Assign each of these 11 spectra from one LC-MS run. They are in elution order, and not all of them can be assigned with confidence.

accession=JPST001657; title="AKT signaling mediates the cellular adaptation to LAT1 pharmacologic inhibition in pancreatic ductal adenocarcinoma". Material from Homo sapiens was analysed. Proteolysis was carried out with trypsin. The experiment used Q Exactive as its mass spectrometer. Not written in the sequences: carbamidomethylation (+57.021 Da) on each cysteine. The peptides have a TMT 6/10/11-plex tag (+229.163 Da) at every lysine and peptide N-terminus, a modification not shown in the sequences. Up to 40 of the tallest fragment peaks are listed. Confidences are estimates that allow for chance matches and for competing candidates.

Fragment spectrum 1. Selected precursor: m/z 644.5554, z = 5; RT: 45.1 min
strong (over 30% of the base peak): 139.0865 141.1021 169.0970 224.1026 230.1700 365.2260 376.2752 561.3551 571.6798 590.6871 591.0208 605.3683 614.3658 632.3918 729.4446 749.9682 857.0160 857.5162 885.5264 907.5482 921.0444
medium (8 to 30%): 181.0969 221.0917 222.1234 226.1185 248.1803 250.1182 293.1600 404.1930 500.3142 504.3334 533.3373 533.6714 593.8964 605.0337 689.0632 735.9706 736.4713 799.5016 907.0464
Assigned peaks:
| m/z | ion |
|---|---|
| 376.2752 | y1+ +K |
| 504.3334 | y2+ +Q |
| 561.3551 | y3+ +G |
| 632.3918 | y4+ +A |
| 729.4446 | y5+ +P |
| 365.2260 | y5++ |
| 593.8964 | b4++ |
| 749.9682 | b7++ +PSQ |
| 500.3142 | b7+++ |
| 799.5016 | b8++ +V |
| 533.3373 | b8+++ |
| 857.0160 | b9++ +N[Deamidated] |
| 571.6798 | b9+++ |
| 885.5264 | b10++ +G |
| 590.6871 | b10+++ |
| 921.0444 | b11++ +A |
| 614.3658 | b11+++ |
| 141.1021 | int(AP-CO) |
| 169.0970 | int(AP) |
| 226.1185 | int(GAP) |
| 230.1700 | whole tag |
| 533.6714 | b8+++ 13C |
| 591.0208 | b10+++ 13C |
| 857.5162 | b9++ 13C |
Peptide candidates:
  KNQKPSQVN[Deamidated]GAPGS[Phospho]PTEPAGQK with an M+1 precursor	90%
Matched intensity: 74%
Source protein: Myb-binding protein 1A (MYBBP1A, Q9BQG0)
Organism: Homo sapiens

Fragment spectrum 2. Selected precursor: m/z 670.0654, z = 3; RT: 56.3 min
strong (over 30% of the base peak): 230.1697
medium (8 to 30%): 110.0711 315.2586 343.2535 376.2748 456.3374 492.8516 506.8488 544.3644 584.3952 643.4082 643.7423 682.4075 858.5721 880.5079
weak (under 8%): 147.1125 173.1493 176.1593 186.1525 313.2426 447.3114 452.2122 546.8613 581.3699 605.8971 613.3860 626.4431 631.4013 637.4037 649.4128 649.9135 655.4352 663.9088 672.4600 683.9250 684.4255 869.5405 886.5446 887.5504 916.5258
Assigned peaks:
| m/z | ion |
|---|---|
| 376.2748 | y1+ +K |
| 447.3114 | y2+ +A |
| 544.3644 | y3+ +P |
| 343.2535 | b1+ +I |
| 456.3374 | b2+ +L |
| 584.3952 | b3+ +Q |
| 655.4352 | b4+ +A |
| 506.8488 | b5++ +K |
| 605.8971 | b7++ +PT |
| 649.4128 | b8++ +S |
| 613.3860 | y4-H3PO4+ |
| 663.9088 | y9-H3PO4++ |
| 546.8613 | b6-NH3++ |
| 683.9250 | b9-H3PO4++ |
| 315.2586 | a1+ |
| 637.4037 | precursor-H3PO4+++ |
| 230.1697 | whole tag |
| 649.9135 | b8++ 13C |
| 684.4255 | b9-H3PO4++ 13C |
Peptide candidates:
  ILQAKPTSS[Phospho]PAK	85%
  ILQAKPTS[Phospho]SPAK	15%
Too few site-determining ions to place the modification firmly.
Matched intensity: 66%
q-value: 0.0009
Source protein: Treacle protein (TCOF1, Q13428)
Organism: Homo sapiens

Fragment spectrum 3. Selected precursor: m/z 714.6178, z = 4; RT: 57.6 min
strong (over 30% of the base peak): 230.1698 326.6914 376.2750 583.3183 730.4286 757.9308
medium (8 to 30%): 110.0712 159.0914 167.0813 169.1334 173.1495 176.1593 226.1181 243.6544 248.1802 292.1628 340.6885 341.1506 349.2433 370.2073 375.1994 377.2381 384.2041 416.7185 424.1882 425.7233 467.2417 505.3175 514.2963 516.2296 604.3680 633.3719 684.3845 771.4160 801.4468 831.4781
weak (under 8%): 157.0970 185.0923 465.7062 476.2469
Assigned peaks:
| m/z | ion |
|---|---|
| 376.2750 | y1+ +K |
| 505.3175 | y2+ +E |
| 633.3719 | y3+ +Q |
| 730.4286 | y4+ +P |
| 831.4781 | y5+ +T |
| 757.9308 | y9++ |
| 801.4468 | y10++ +S |
| 377.2381 | b1+ +F |
| 514.2963 | b2+ +H |
| 341.1506 | b3++ +S[Phospho] |
| 583.3183 | b3-H3PO4+ |
| 292.1628 | b3-H3PO4++ |
| 340.6885 | b4-H3PO4++ |
| 384.2041 | b5-H3PO4++ |
| 424.1882 | b5-H2O++ |
| 349.2433 | a1+ |
| 157.0970 | int(PS-CO) |
| 167.0813 | int(PS-H2O) |
| 185.0923 | int(PS) |
| 226.1181 | int(PQ) |
| 684.3845 | int(PNKD) |
| 110.0712 | immonium H |
| 159.0914 | immonium W |
| 230.1698 | whole tag |
Peptide candidates:
  FHS[Phospho]PSTTWSPNKDTPQEK with an M+1 precursor	99%
Matched intensity: 70%
Source protein: Protein SCAF11 (SCAF11, Q99590)
Organism: Homo sapiens

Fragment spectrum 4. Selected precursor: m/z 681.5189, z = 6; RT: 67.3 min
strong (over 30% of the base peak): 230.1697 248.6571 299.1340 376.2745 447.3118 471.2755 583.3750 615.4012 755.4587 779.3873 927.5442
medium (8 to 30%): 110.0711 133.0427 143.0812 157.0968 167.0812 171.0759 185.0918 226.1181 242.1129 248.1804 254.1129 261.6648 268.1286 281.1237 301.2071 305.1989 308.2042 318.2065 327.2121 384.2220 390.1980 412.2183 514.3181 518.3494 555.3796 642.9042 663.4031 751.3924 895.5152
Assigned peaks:
| m/z | ion |
|---|---|
| 376.2745 | y1+ +K |
| 447.3118 | y2+ +A |
| 518.3494 | y3+ +A |
| 615.4012 | y4+ +P |
| 308.2042 | y4++ |
| 927.5442 | y7+ +PSQ |
| 642.9042 | y8++ +K |
| 755.4587 | y10++ +PQ |
| 301.2071 | b1+ +A |
| 779.3873 | b5+ |
| 471.2755 | b3-H3PO4+ |
| 751.3924 | a5+ |
| 143.0812 | int(AA) |
| 157.0968 | int(SP-CO) |
| 167.0812 | int(SP-H2O) |
| 185.0918 | int(SP) |
| 226.1181 | int(PQ) |
| 281.1237 | int(PSN-H2O) |
| 299.1340 | int(PSN) |
| 412.2183 | int(PSNI) |
| 583.3750 | int(PQK) |
| 895.5152 | int(PQKPSQ) |
| 133.0427 | immonium C(cam) |
| 230.1697 | whole tag |
Peptide candidates:
  ATS[Phospho]PLCTSTASMVSSSPSTPSNIPQKPSQPAAK with an M+1 precursor	70%
  AT[Phospho]SPLCTSTASMVSSSPSTPSNIPQKPSQPAAK with an M+1 precursor	10%
  ATS[Phospho]PLCTSTASMVSSSPSTPSN[Deamidated]IPQKPSQPAAK	10%
Source protein: CAP-Gly domain-containing linker protein 1 (CLIP1, P30622)
Organism: Homo sapiens

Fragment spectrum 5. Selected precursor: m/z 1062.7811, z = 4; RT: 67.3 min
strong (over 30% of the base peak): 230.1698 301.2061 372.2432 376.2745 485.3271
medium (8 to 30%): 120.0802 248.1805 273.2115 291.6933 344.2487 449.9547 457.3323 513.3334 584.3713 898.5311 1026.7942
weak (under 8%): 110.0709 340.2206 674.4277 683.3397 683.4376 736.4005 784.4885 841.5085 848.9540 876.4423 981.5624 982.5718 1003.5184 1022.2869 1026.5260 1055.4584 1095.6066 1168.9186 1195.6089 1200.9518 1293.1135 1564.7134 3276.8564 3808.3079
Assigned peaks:
| m/z | ion |
|---|---|
| 376.2745 | y1+ +K |
| 513.3334 | y2+ +H |
| 584.3713 | y3+ +A |
| 683.4376 | y4+ +V |
| 784.4885 | y5+ +T |
| 841.5085 | y6+ +G |
| 898.5311 | y7+ +G |
| 301.2061 | b1+ +A |
| 372.2432 | b2+ +A |
| 485.3271 | b3+ +I |
| 981.5624 | y8-CH4SO+ |
| 1095.6066 | y9-CH4SO+ |
| 273.2115 | a1+ |
| 344.2487 | a2+ |
| 457.3323 | a3+ |
| 683.3397 | int(PPPVYE) |
| 110.0709 | immonium H |
| 120.0802 | immonium F |
| 230.1698 | whole tag |
| 982.5718 | y8-CH4SO+ 13C |
Peptide candidates:
  AAIPPPVYEEQDRPRS[Phospho]PTGPSNSFLANM[Oxidation]GGTVAHK with an M+2 precursor	45%
  AAIPPPVYEEQDRPRSPTGPSNS[Phospho]FLANM[Oxidation]GGTVAHK with an M+2 precursor	10%
  AAIPPPVYEEQDRPRSPTGPS[Phospho]NSFLANM[Oxidation]GGTVAHK with an M+2 precursor	10%
  AAIPPPVYEEQDRPRSPT[Phospho]GPSNSFLANM[Oxidation]GGTVAHK with an M+2 precursor	5%
Too few site-determining ions to place the modification firmly.

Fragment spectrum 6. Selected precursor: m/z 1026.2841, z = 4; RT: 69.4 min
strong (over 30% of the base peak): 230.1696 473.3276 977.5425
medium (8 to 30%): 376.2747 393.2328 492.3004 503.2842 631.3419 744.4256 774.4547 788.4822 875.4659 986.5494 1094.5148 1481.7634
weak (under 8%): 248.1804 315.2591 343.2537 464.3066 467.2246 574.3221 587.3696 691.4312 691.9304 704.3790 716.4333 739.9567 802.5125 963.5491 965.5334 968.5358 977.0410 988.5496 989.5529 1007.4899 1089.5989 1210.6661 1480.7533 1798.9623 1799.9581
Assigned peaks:
| m/z | ion |
|---|---|
| 376.2747 | y1+ +K |
| 774.4547 | y5+ |
| 691.4312 | y8++ +HLK |
| 739.9567 | y9++ +P |
| 788.4822 | y10++ +P |
| 393.2328 | b1+ +Y |
| 492.3004 | b2+ +V |
| 704.3790 | b4+ +PN[Deamidated] |
| 1007.4899 | b7+ +STD |
| 1094.5148 | b8+ +S |
| 464.3066 | a2+ |
| 467.2246 | int(PGPSQ) |
| 802.5125 | int(PPHLK) |
| 230.1696 | whole tag |
| 691.9304 | y8++ 13C |
Peptide candidates:
  YVPN[Deamidated]STDSPGPSQISNAAVQT[Phospho]TPPHLKPATEK with an M+1 precursor	90%
Matched intensity: 36%
Source protein: Histone-lysine N-methyltransferase 2A (KMT2A, Q03164)
Organism: Homo sapiens

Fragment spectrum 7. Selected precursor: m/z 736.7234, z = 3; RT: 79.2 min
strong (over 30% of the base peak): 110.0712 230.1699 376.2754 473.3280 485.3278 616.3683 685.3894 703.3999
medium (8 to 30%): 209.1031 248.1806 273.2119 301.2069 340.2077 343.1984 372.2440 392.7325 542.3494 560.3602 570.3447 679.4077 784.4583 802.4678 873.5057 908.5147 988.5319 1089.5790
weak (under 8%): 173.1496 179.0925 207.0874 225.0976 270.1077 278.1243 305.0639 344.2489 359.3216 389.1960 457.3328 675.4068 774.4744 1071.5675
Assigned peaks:
| m/z | ion |
|---|---|
| 376.2754 | y1+ +K |
| 473.3280 | y2+ +P |
| 389.1960 | y4++ +HS[Phospho] |
| 301.2069 | b1+ +A |
| 372.2440 | b2+ +A |
| 485.3278 | b3+ +L |
| 616.3683 | b4+ +M |
| 703.3999 | b5+ +S |
| 802.4678 | b6+ +V |
| 873.5057 | b7+ +A |
| 988.5319 | b8+ +D |
| 1089.5790 | b9+ +T |
| 542.3494 | y3-H3PO4+ |
| 679.4077 | y4-H3PO4+ |
| 340.2077 | y4-H3PO4++ |
| 908.5147 | y7-H3PO4+ |
| 685.3894 | b5-H2O+ |
| 784.4583 | b6-H2O+ |
| 1071.5675 | b9-H2O+ |
| 273.2119 | a1+ |
| 344.2489 | a2+ |
| 457.3328 | a3+ |
| 675.4068 | a5+ |
| 774.4744 | a6+ |
| 209.1031 | int(AH) |
| 305.0639 | int(HS[Phospho]) |
| 343.1984 | int(LGTA) |
| 110.0712 | immonium H |
| 230.1699 | whole tag |
Peptide candidates:
  AALMSVADTLGTAHS[Phospho]PK	99%
Matched intensity: 89%
Source protein: Probable E3 ubiquitin-protein ligase IRF2BPL (IRF2BPL, Q9H1B7)
Organism: Homo sapiens

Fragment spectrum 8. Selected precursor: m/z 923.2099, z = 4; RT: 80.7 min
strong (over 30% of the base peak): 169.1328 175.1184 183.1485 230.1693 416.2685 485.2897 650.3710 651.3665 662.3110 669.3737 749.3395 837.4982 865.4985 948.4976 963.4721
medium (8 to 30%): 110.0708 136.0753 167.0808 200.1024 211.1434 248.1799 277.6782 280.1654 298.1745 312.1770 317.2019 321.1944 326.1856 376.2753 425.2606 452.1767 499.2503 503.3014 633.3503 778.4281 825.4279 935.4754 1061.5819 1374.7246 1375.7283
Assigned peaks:
| m/z | ion |
|---|---|
| 175.1184 | y1+ +R |
| 312.1770 | y2+ +H |
| 425.2606 | y3+ +L |
| 650.3710 | y5+ +PQ |
| 778.4281 | y6+ +Q |
| 317.2019 | b1+ +S |
| 416.2685 | b2+ +V |
| 503.3014 | b3+ +S |
| 963.4721 | b7+ |
| 633.3503 | y5-NH3+ |
| 948.4976 | y8-CH4SO+ |
| 1061.5819 | y9-CH4SO+ |
| 1374.7246 | y12-CH4SO+ |
| 485.2897 | b3-H2O+ |
| 669.3737 | b5-H3PO4+ |
| 749.3395 | b5-H2O+ |
| 865.4985 | b7-H3PO4+ |
| 935.4754 | a7+ |
| 183.1485 | int(PL-CO) |
| 200.1024 | int(AQ) |
| 211.1434 | int(PL) |
| 280.1654 | int(PLS-H2O) |
| 298.1745 | int(PLS) |
| 452.1767 | int(SSNY) |
| 499.2503 | int(PLSSN) |
| 662.3110 | int(PLSSNY) |
| 110.0708 | immonium H |
| 136.0753 | immonium Y |
| 230.1693 | whole tag |
| 1375.7283 | y12-CH4SO+ 13C |
Peptide candidates:
  SVSPS[Phospho]PVPLSSNYIAQISN[Deamidated]GQQLM[Oxidation]SQPQLHR	35%
  SVS[Phospho]PSPVPLSSNYIAQISNGQQLM[Oxidation]SQPQLHR with an M+1 precursor	15%
  SVSPS[Phospho]PVPLSSNYIAQISNGQQLM[Oxidation]SQPQLHR with an M+1 precursor	15%
  SVSPS[Phospho]PVPLSSN[Deamidated]YIAQISNGQQLM[Oxidation]SQPQLHR	15%

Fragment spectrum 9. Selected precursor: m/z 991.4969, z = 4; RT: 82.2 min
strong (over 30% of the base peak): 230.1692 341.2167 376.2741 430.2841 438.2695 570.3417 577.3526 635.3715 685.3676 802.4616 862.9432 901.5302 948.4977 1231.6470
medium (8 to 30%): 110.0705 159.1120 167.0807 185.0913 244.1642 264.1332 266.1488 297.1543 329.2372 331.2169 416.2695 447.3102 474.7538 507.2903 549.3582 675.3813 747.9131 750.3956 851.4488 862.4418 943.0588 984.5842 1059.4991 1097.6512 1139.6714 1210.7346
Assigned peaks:
| m/z | ion |
|---|---|
| 376.2741 | y1+ +K |
| 447.3102 | y2+ +A |
| 635.3715 | y4+ +GM |
| 750.3956 | y5+ +N[Deamidated] |
| 851.4488 | y6+ +T |
| 948.4977 | y7+ +P |
| 474.7538 | y7++ |
| 1231.6470 | y10+ +PSV |
| 329.2372 | b1+ +V |
| 416.2695 | b2+ +S |
| 570.3417 | b4+ +GP |
| 685.3676 | b5+ +D |
| 1139.6714 | b7+ +PK |
| 747.9131 | b11++ |
| 1059.4991 | b16++ |
| 430.2841 | y2-NH3+ |
| 862.4418 | b13-H3PO4++ |
| 167.0807 | int(PS-H2O) |
| 185.0913 | int(PS) |
| 297.1543 | int(PAQ) |
| 230.1692 | whole tag |
| 862.9432 | b13-H3PO4++ 13C |
Peptide candidates:
  VSGPDPKPGSNCS[Phospho]PAQSVLSEVPSVPTN[Deamidated]GMAK	90%
Matched intensity: 64%
Source protein: Ubiquitin-like modifier-activating enzyme 1 (UBA1, P22314)
Organism: Homo sapiens

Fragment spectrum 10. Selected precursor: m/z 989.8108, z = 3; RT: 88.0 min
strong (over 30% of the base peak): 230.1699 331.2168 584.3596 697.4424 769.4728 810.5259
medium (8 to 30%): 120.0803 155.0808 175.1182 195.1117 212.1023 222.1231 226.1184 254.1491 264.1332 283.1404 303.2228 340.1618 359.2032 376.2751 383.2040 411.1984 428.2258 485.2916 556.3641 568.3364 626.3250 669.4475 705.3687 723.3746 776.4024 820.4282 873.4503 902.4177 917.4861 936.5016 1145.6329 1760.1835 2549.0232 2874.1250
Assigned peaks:
| m/z | ion |
|---|---|
| 175.1182 | y1+ +R |
| 359.2032 | y3+ +PS |
| 331.2168 | b1+ +T |
| 485.2916 | b3+ +PG |
| 584.3596 | b4+ +V |
| 697.4424 | b5+ +L |
| 810.5259 | b6+ +L |
| 428.2258 | y4-H3PO4+ |
| 626.3250 | y6-H3PO4+ |
| 723.3746 | y7-H3PO4+ |
| 820.4282 | y8-H3PO4+ |
| 917.4861 | y9-H3PO4+ |
| 303.2228 | a1+ |
| 556.3641 | a4+ |
| 669.4475 | a5+ |
| 155.0808 | int(PG) |
| 195.1117 | int(PP) |
| 226.1184 | int(PGA) |
| 254.1491 | int(PGV) |
| 283.1404 | int(PGAG) |
| 340.1618 | int(PGAGG) |
| 411.1984 | int(PGAGGA) |
| 120.0803 | immonium F |
| 230.1699 | whole tag |
Peptide candidates:
  TPGVLLPGAGGAAGFGMTS[Phospho]PPPPTS[Phospho]PSR with an M+1 precursor	75%
  TPGVLLPGAGGAAGFGMT[Phospho]SPPPPTS[Phospho]PSR with an M+1 precursor	10%
Too few site-determining ions to place the modification firmly.

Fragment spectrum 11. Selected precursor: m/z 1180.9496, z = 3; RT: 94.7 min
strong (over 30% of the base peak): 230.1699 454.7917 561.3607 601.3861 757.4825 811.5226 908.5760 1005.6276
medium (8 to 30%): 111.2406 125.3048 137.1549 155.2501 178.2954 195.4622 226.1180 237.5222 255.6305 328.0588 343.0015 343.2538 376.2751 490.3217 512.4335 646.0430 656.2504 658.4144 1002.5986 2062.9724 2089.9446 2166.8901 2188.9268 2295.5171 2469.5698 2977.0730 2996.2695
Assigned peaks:
| m/z | ion |
|---|---|
| 376.2751 | y1+ +K |
| 601.3861 | y3+ +PQ |
| 811.5226 | y5+ +PL |
| 908.5760 | y6+ +P |
| 454.7917 | y6++ |
| 1005.6276 | y7+ +P |
| 343.2538 | b1+ +L |
| 490.3217 | b2+ +F |
| 561.3607 | b3+ +A |
| 658.4144 | b4+ +P |
| 757.4825 | b5+ +V |
| 226.1180 | int(PQ) |
| 230.1699 | whole tag |
Peptide candidates:
  LFAPVPFPSGSTEDVS[Phospho]PSGPQQPPPLPQK with an M+1 precursor	45%
  LFAPVPFPS[Phospho]GSTEDVSPSGPQQPPPLPQK with an M+1 precursor	15%
  LFAPVPFPSGS[Phospho]TEDVSPSGPQQPPPLPQK with an M+1 precursor	10%
  LFAPVPFPSGSTEDVSPS[Phospho]GPQQPPPLPQK with an M+1 precursor	10%
Too few site-determining ions to place the modification firmly.